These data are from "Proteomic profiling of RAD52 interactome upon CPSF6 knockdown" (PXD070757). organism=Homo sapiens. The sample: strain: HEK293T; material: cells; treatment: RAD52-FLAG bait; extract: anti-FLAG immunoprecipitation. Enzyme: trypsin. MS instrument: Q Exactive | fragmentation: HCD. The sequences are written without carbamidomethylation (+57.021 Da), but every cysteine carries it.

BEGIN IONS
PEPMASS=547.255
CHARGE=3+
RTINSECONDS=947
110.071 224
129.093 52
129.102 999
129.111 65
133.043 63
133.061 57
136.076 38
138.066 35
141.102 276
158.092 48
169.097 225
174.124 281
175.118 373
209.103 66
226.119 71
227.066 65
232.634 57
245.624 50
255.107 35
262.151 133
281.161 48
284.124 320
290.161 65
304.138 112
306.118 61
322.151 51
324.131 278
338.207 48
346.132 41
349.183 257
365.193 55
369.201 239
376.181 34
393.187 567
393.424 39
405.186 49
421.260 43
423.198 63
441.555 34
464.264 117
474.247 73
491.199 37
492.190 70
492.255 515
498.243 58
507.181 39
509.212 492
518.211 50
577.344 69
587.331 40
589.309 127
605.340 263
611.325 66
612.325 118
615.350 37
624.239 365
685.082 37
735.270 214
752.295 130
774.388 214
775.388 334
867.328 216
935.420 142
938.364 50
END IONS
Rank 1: PSHAVIPADQDCSSR
ID confidence: very strong
Formula: C66H106N22O25S | Calculated monoisotopic mass: 1638.7420 Da | Matched intensity: 58% | From protein: DNA repair protein RAD52 homolog (RAD52, P43351) | Location: 228-242 | Species: Homo sapiens | Precursor neutral mass: 1638.743 Da
Peaks accounted for:
y1	175.118
y2	262.151
y3	349.183
y4	509.212
y4²⁺	255.107
y5	624.239
y6	752.295
y7	867.328
y8	938.364
y9²⁺	518.211
b3	322.151
b4	393.187
b5	492.255
b6	605.340
y1-NH3	158.092
y4-H2O	491.199
y4-NH3	492.190
y6-NH3	735.270
b3-H2O	304.138
b5-H2O	474.247
b6-H2O	587.331
a4	365.193
a5	464.264
a6	577.344
internal PA-CO	141.102
internal PA	169.097
internal HA	209.103
internal PAD	284.124
H immonium	110.071
C(cam) immonium	133.043